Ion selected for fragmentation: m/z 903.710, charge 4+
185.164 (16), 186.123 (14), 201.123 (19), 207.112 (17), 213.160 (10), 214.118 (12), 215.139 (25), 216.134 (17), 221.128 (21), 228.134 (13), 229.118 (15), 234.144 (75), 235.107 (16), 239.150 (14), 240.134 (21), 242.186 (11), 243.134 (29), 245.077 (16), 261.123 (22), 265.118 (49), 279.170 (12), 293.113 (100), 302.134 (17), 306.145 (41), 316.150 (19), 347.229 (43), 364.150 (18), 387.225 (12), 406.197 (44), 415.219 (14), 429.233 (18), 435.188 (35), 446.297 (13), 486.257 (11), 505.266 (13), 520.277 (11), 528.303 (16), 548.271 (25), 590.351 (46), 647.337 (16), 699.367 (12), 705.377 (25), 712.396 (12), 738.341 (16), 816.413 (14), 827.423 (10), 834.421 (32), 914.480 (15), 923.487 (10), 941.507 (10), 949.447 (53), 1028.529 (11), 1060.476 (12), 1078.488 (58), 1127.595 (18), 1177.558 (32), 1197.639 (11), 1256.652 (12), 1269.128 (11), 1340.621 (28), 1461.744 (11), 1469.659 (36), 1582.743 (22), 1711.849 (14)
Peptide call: AAYELVSDIIKEEVNVQKIEYVEDEDGSVISK
Probability: 99%
Molecular formula: C159H255N37O58 | Calculated mass: 3610.8142 Da | Share of listed intensity explained: 84% | Cleavages seen: 18 of 31 | Source protein: Isoleucine--tRNA ligase (ileS, Q8KFL5) | Protein's organism: Chlorobaculum tepidum | Stretches of unproven order: A1-Y3, S7-I10, K11-E13, V14-K18, G27-S28, S31-K32
Ions assigned: 185.164 [internal LV-CO]; 186.123 [internal VN-CO]; 201.123 [internal IS]; 207.112 [internal AY-CO]; 213.160 [internal LV]; 214.118 [internal VN]; 215.139 [y4-NH3++]; 216.134 [y2-H2O]; 228.134 [internal VQ]; 229.118 [internal DI]; 234.144 [y2]; 235.107 [internal AY]; 242.186 [internal IK]; 243.134 [internal EL]; 245.077 [internal ED]; 265.118 [internal YE-CO]; 293.113 [internal YE]; 302.134 [internal VSD]; 306.145 [b3]; 316.150 [internal SDI]; 347.229 [y3]; 364.150 [internal AYE]; 387.225 [internal SVIS]; 406.197 [internal YEL]; 415.219 [internal LVSD]; 429.233 [internal ELVS]; 435.188 [b4]; 446.297 [y4]; 486.257 [internal KEEV]; 505.266 [internal YELV]; 520.277 [a5]; 548.271 [b5]; 590.351 [y6]; 647.337 [b6]; 705.377 [y7]; 816.413 [y8-H2O]; 827.423 [y29++++]; 834.421 [y8]; 949.447 [y9]; 1060.476 [y10-H2O]; 1078.488 [y10]; 1127.595 [b20-H2O++]; 1177.558 [y11]; 1269.128 [y22++]; 1340.621 [y12]; 1461.744 [b13]; 1469.659 [y13]; 1582.743 [y14]

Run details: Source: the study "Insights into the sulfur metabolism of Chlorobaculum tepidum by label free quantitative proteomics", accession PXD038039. Sample origin: Chlorobaculum tepidum TLS. Conditions of this sample: material: whole cell lysate; time: 20 hours post incubation. The protease used was trypsin. Method used for fragmentation: HCD.